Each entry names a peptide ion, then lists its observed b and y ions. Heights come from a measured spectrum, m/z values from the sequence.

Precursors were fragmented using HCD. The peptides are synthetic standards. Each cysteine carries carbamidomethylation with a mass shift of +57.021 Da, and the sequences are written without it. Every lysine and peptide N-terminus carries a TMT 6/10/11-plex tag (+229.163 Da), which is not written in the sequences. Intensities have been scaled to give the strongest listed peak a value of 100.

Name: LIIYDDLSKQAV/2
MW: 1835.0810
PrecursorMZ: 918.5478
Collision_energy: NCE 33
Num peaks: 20
317.182 2 y3
343.254 100 b1
456.338 100 b2
569.422 64 b3
674.440 16 y4
732.486 19 b4
760.460 46 b9²⁺
761.472 22 y5
824.490 72 b10²⁺
847.513 40 b5
860.008 62 b11²⁺
874.556 43 y6
962.540 40 b6
989.583 35 y7
1075.624 9 b7
1104.610 20 y8
1162.656 7 b8
1267.673 40 y9
1380.757 36 y10
1493.841 23 y11

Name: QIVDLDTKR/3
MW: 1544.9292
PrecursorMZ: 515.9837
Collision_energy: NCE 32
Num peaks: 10
175.119 8 y1
317.216 62 y3²⁺
358.229 8 b1
431.271 100 y5²⁺
471.313 8 b2
570.381 4 b3
594.861 8 y8²⁺
685.408 54 b4
686.416 23 b8²⁺
913.519 19 b6

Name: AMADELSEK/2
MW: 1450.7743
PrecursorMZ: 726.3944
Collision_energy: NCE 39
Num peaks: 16
301.207 100 b1
376.276 70 y1
432.248 46 b2
503.285 21 b3
505.318 19 y2
592.350 34 y3
618.312 64 b4
705.434 18 y4
747.354 40 b5
834.477 25 y5
860.439 20 b6
947.471 10 b7
949.504 11 y6
1020.541 12 y7
1076.513 9 b8
1151.582 13 y8

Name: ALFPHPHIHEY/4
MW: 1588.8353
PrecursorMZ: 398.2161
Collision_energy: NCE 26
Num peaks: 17
182.081 4 y1
301.207 37 b1
343.835 3 y8³⁺
398.193 4 y6²⁺
398.239 1 b5²⁺
414.291 100 b2
427.247 1 b9³⁺
448.183 12 y3
466.722 10 y7²⁺
515.249 20 y8²⁺
561.267 5 y4
561.360 15 b3
571.837 3 b8²⁺
588.783 2 y9²⁺
640.367 2 b9²⁺
698.326 4 y5
795.378 51 y6

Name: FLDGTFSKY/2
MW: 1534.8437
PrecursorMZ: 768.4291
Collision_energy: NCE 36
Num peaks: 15
377.239 51 b1
490.323 23 b2
539.339 14 y2
605.350 100 b3
626.371 24 y3
662.371 10 b4
677.892 17 b8²⁺
763.419 23 b5
773.440 19 y4
874.487 10 y5
910.487 19 b6
931.509 89 y6
997.519 13 b7
1046.536 28 y7
1159.620 35 y8

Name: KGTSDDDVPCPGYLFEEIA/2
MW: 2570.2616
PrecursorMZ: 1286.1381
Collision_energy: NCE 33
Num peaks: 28
203.139 4 y2
332.182 2 y3
587.428 20 b1
608.293 1 y5
644.450 3 b2
687.369 10 b9²⁺
745.497 4 b3
767.385 44 b10²⁺
815.911 2 b11²⁺
832.529 4 b4
844.422 38 b12²⁺
925.953 42 b13²⁺
947.556 24 b5
982.495 27 b14²⁺
1038.514 15 y9
1056.030 7 b15²⁺
1062.583 23 b6
1120.551 11 b16²⁺
1177.610 100 b7
1185.072 13 b17²⁺
1198.545 1 y10
1241.614 2 b18²⁺
1276.678 84 b8
1295.598 7 y11
1373.731 3 b9
1394.666 1 y12
1533.762 14 b10
1687.836 1 b12

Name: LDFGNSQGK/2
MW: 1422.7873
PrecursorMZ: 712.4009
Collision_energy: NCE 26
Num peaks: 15
343.254 37 b1
376.276 19 y1
433.297 30 y2
458.281 100 b2
561.356 18 y3
605.350 18 b3
648.388 15 y4
762.431 12 y5
776.414 19 b5
819.452 28 y6
863.446 15 b6
966.521 78 y7
991.505 14 b7
1048.526 6 b8
1081.548 57 y8

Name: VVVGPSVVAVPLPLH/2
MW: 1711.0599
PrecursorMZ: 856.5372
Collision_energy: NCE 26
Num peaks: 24
156.077 38 y1
269.161 2 y2
329.239 11 b1
366.214 100 y3
428.307 11 b2
479.298 3 y4
527.375 16 b3
576.350 78 y5
584.397 8 b4
675.419 5 y6
746.456 4 y7
768.482 2 b6
845.524 2 y8
867.550 11 b7
966.619 13 b8
1037.656 20 b9
1128.678 3 y11
1136.724 82 b10
1185.699 6 y12
1233.777 2 b11
1284.767 3 y13
1346.861 29 b12
1383.836 4 y14
1556.998 5 b14

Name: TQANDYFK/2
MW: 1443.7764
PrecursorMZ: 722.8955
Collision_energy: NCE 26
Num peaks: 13
331.218 19 b1
376.276 18 y1
459.276 14 b2
523.344 9 y2
530.314 11 b3
644.357 8 b4
686.407 89 y3
759.383 100 b5
801.434 8 y4
922.447 8 b6
986.514 14 y6
1069.515 14 b7
1114.573 15 y7